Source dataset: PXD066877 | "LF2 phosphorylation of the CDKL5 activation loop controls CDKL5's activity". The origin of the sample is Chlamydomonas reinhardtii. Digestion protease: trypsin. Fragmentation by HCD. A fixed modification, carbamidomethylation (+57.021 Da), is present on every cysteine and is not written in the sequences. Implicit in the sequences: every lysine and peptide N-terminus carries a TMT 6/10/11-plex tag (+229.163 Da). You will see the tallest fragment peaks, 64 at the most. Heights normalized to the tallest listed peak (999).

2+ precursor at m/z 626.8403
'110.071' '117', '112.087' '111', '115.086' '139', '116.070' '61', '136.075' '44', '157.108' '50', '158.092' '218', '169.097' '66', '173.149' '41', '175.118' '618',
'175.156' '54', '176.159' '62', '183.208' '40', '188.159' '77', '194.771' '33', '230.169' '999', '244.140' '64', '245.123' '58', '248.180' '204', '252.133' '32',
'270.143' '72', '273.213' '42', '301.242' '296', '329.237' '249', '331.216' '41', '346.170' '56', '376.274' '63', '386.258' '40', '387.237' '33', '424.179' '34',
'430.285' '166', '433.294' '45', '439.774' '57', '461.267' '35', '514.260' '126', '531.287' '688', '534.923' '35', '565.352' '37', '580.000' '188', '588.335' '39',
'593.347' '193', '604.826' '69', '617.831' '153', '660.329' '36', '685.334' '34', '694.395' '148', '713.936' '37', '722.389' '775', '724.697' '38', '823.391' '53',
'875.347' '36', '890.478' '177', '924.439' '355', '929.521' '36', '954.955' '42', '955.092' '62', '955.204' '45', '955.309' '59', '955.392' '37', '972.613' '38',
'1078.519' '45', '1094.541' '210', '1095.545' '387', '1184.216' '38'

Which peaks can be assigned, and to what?
112.087 -> immonium R-NH3, 136.075 -> immonium Y, 157.108 -> y1-H2O, 158.092 -> y1-NH3, 169.097 -> int(PA), 175.118 -> y1, 230.169 -> whole tag, 244.140 -> y2-H2O, 245.123 -> y2-NH3, 252.133 -> int(PAT-H2O), 270.143 -> int(PAT), 301.242 -> a1, 329.237 -> b1, 346.170 -> y3-NH3, 430.285 -> b2, 514.260 -> y5-NH3, 531.287 -> y5, 565.352 -> a3, 593.347 -> b3, 617.831 -> precursor-H2O^2, 660.329 -> y6, 694.395 -> a4, 722.389 -> b4, 823.391 -> y7, 890.478 -> b6, 924.439 -> y8

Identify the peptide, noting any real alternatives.
VTYEPATSR
Match confidence: secure

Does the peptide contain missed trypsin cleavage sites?
Count: 0.

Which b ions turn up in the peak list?
b1, b2, b3, b4 and b6.